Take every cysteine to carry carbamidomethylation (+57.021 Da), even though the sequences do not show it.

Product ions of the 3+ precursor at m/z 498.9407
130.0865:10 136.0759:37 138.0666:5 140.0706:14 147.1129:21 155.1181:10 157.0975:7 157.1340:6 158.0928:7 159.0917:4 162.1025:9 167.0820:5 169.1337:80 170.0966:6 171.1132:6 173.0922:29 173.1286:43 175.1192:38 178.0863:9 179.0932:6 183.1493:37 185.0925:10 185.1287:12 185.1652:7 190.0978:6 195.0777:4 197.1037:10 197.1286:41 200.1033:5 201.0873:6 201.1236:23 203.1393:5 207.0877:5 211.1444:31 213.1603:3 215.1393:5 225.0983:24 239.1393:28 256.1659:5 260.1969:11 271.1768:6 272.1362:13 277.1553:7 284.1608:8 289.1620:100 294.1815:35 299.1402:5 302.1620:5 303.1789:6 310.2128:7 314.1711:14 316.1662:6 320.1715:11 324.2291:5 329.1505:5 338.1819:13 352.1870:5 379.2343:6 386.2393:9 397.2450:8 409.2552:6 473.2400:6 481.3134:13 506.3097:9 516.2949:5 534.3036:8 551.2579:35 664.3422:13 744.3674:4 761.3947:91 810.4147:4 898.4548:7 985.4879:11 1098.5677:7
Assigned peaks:
158.09,y1-NH3
173.13,a2
175.12,y1
201.12,b2
272.14,y2-NH3
284.16,int. SPV
289.16,y2
310.21,int. PVL
320.17,int. LSH-H2O
338.18,int. LSH
379.23,b4-H2O
397.25,b4
473.24,int. PIFD
534.30,int. PVLSH
551.26,y4
664.34,y5
744.37,y6-NH3
761.39,y6
898.45,y7
985.49,y8
1098.57,y9
Top candidate: LSPVLSHPIFDNR
Confidence: near certain
Modifications: none
Matched intensity: 41%
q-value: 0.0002
Protein match: RELA proto-onco, NF-kB subunit (RELA, A0A9L0TFF0)
Species: Equus caballus
Precursor neutral mass: 1493.800 Da
Stretches of unproven order: L1-S2, P3-V4, F10-D11

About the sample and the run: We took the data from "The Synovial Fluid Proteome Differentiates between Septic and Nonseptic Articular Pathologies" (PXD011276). The sample analysed here came from Equus caballus. Sample details: material: synovial fluid; health: healthy; collection: post mortem, abattoir; extract: ProteoMiner low-abundance protein enrichment, on-bead tryptic digest. Digestion: trypsin. Which instrument? Q Exactive.